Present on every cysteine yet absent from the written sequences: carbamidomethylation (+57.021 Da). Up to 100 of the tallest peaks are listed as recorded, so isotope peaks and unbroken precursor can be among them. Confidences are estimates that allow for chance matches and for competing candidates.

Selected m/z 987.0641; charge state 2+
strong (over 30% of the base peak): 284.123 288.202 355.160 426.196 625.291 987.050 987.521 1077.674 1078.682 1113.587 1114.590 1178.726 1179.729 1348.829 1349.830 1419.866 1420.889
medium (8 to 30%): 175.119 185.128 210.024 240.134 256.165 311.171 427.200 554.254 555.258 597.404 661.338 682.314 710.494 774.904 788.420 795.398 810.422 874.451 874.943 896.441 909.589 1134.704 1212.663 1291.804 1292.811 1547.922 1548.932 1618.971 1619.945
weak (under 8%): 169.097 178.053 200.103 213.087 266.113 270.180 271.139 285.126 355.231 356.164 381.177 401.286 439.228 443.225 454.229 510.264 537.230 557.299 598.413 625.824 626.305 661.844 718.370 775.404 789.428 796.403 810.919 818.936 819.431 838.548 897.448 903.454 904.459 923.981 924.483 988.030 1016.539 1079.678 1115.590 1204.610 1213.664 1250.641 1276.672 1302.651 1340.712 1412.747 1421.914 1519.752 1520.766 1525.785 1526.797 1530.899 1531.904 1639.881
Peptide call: DPAAAQAGITPAAQLPVLLR
Estimated probability: 99%
Elemental formula: C88H149N25O26
Calculated monoisotopic mass: 1972.1106 Da
Precursor error: +1.6 ppm
Matched intensity: 64%
Cleavages seen: 16 of 19
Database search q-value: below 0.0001
From protein: Acyl-homoserine lactone acylase PvdQ (pvdQ, Q9I194)
Protein positions: 458-477
Protein's organism: Pseudomonas aeruginosa
Precursor neutral mass: 1972.114 Da
Peak annotations:
y1: 175.119
y2: 288.202
y3: 401.286
y5: 597.404
y6: 710.494
y7: 838.548
y8: 909.589
y10: 1077.674
y11: 1178.726
y12: 1291.804
y13: 1348.829
y14: 1419.866
y15: 1547.922
y16: 1618.971
b2: 213.087
b3: 284.123
b4: 355.160
b5: 426.196
b6: 554.254
b7: 625.291
b8: 682.314
b9: 795.398
b10: 896.441
y15-NH3: 1530.899
b3-H2O: 266.113
b6-NH3: 537.230
int(PA): 169.097
int(AQ): 200.103
int(PAA): 240.134
int(AAQ): 271.139
int(PAAA): 311.171
int(PAAAQ): 439.228
int(PAAAQA): 510.264
b3 isotope: 285.126
b4 isotope: 356.164
b5 isotope: 427.200
b6 isotope: 555.258
y5 isotope: 598.413
b9 isotope: 796.403
b10 isotope: 897.448
y10 isotope: 1078.682
y10 2nd isotope: 1079.678
y11 isotope: 1179.729
y12 isotope: 1292.811
y13 isotope: 1349.830
y15-NH3 isotope: 1531.904
y15 isotope: 1548.932
Probable second peptide in the scan: IAATDVDKEGLHALNAQVPLDASGVADLR, charge 3, m/z 987.19; its peaks: b2 185.128, b3 256.165, y8 788.420, y9 903.454, y10 1016.539, y11 1113.587, y12 1212.663, b12 1250.641, y13 1340.712, y15 1525.785

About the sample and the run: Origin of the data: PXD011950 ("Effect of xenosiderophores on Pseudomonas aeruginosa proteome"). The biological source of the sample is Pseudomonas aeruginosa PAO1. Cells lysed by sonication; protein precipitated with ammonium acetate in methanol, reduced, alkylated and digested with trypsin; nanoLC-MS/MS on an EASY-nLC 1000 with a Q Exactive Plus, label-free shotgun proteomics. Protease: trypsin.